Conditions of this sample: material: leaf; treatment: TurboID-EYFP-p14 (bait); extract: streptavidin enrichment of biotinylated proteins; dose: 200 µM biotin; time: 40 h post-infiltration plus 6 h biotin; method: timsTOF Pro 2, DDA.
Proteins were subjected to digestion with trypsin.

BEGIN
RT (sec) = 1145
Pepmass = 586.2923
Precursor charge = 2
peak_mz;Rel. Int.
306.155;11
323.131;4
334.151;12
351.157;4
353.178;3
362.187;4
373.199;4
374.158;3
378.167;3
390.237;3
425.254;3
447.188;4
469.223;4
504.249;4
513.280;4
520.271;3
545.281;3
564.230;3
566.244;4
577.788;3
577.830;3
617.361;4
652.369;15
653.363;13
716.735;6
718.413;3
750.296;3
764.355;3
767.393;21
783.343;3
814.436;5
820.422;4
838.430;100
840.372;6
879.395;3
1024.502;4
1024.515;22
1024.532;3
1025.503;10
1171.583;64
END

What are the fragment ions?
390.237 [y3], 652.369 [y5], 767.393 [y6], 838.430 [y7], 1024.515 [y8], 334.151 [b2], 820.422 [y7-H2O], 504.249 [y8-NH3^2+], 764.355 [b6-H2O], 306.155 [a2], 577.788 [prec-NH3^2+], 1171.583 [prec], 378.167 [internal DYV]

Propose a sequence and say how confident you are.
FWADYVDKK - 99%

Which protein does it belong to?
glutathione transferase (LOC104230211, A0A1U7WRP0, Nicotiana sylvestris), residues 97 to 105; the same sequence is also encoded elsewhere (other genes: 3).